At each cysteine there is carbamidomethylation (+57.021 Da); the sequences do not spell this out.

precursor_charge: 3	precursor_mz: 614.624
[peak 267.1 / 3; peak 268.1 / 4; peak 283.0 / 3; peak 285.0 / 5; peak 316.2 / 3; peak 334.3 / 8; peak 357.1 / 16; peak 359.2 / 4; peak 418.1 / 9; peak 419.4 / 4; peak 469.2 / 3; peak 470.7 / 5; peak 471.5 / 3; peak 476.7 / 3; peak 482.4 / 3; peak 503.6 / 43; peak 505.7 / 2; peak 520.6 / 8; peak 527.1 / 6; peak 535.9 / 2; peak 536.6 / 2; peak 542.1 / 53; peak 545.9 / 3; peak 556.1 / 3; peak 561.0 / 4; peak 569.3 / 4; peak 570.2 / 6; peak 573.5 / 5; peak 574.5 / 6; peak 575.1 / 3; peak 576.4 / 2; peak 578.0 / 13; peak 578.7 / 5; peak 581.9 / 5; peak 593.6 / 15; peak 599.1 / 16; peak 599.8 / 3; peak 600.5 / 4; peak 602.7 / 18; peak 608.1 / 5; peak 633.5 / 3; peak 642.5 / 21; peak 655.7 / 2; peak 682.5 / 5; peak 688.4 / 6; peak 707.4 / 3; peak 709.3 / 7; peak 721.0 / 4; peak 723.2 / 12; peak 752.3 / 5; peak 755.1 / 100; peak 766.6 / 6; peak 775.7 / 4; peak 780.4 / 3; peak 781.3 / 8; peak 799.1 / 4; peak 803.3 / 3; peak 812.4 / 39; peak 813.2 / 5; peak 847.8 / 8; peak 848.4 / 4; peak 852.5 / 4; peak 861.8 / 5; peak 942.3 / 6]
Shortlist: {"FADPQESSKPM[+15.9949]SAM[+15.9949]RK": "95%"}
PTMs: oxidation on M11 and oxidation on M14; Elemental formula: C76H124N22O27S2; Matched intensity: 49%; Cleavages seen: 5 of 15; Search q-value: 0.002
Annotated peaks: b3 334.3; y13+++ or y4-H2O 503.6; y14+++ 542.1; y10++ 578.0; y11++ 642.5; b6 688.4; y13++ 755.1; y14++ 812.4; y7 852.5

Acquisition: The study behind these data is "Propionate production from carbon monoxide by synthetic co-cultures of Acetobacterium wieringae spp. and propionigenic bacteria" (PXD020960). The study covers Acetobacterium wieringae and Anaerotignum neopropionicum DSM 3847. Sample conditions: strain: Acetobacterium wieringae strain JM + Anaerotignum neopropionicum DSM 3847; material: cell pellet; treatment: carbon monoxide with 20 mM acetate; medium: basal medium with 1 mM formate, 0.1 g/L yeast extract, 20 mM acetate, CO/N2/CO2 (50:30:20) headspace; time: day 15; extract: SDS lysate, in-gel trypsin digest; fraction: gel slice 3. Proteins were subjected to digestion with trypsin. Data were collected with CID fragmentation on LTQ Orbitrap. MS2 resolution: low (0.5 m/z tolerance).